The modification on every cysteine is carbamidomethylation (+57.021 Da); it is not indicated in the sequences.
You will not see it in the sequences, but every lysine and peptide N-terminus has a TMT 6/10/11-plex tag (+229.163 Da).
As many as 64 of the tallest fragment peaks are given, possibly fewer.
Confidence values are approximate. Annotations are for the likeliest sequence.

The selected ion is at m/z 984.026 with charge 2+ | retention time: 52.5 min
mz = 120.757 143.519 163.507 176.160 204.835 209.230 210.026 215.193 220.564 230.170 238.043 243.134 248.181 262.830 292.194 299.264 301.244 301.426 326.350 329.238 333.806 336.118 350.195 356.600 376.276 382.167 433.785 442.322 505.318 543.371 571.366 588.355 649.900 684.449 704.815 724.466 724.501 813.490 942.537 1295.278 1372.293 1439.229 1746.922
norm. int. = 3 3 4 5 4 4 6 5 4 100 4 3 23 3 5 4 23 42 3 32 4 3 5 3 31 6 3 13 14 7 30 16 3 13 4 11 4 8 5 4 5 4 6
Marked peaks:
376.276 → y1
505.318 → y2
329.238 → b1
442.322 → b2
571.366 → b3
684.449 → b4
813.490 → b5
942.537 → b6
588.355 → y3-CH4SO
301.244 → a1
543.371 → a3
230.170 → intact tag
Best candidate: VLELEESNTAM[Oxidation]EK, probability 99%
Molecular formula: C78[13C]8H145N17[15N]2O30S; Monoisotopic mass: 1966.0335 Da; Intensity explained: 61%; Cleavages seen: 8 of 12; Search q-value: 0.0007; From protein: Keratin, type I cytoskeletal 9 (Krt9, Q6RHW0); Location: 149-161; Observed mass: 1966.037 Da

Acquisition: Organism: Mus musculus. Peptides were generated by digestion with trypsin. The instrument was Q Exactive HF, and the fragmentation method was HCD.